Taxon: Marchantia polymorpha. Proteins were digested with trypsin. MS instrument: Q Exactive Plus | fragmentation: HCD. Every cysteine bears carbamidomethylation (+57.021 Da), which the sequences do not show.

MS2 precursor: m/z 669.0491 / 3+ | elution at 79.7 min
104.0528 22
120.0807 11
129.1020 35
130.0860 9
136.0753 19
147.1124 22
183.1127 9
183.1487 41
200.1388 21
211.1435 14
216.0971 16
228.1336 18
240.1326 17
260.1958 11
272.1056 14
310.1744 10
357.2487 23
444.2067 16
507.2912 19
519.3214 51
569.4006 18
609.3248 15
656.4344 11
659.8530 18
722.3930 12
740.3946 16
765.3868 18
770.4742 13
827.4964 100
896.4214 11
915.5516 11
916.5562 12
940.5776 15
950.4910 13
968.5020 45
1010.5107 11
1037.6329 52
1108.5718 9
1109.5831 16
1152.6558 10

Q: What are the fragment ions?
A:
y1 +K 147.1124
y2 +I 260.1958
y5 +PVI 569.4006
y6 +S 656.4344
y7 +N 770.4742
y8 +G 827.4964
y9 +I 940.5776
y10 +P 1037.6329
y10^2+ 519.3214
y11 +D 1152.6558
b7 740.3946
b9 +ID 968.5020
y1-H2O 129.1020
y1-NH3 130.0860
b2-H2O 240.1326
b5-H2O 507.2912
b6-NH3 609.3248
b9-H2O 950.4910
internal-PI-CO 183.1487
internal-NI-CO 200.1388
internal-PI 211.1435
internal-TN 216.0971
internal-NI 228.1336
internal-TNID 444.2067

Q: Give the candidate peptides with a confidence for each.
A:
1) EKGPITNIDPIGNSPVIIK	secure

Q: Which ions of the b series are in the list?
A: b7 and b9.

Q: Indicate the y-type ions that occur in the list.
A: y1, y2, y5, y6, y7, y8, y9, y10 and y11.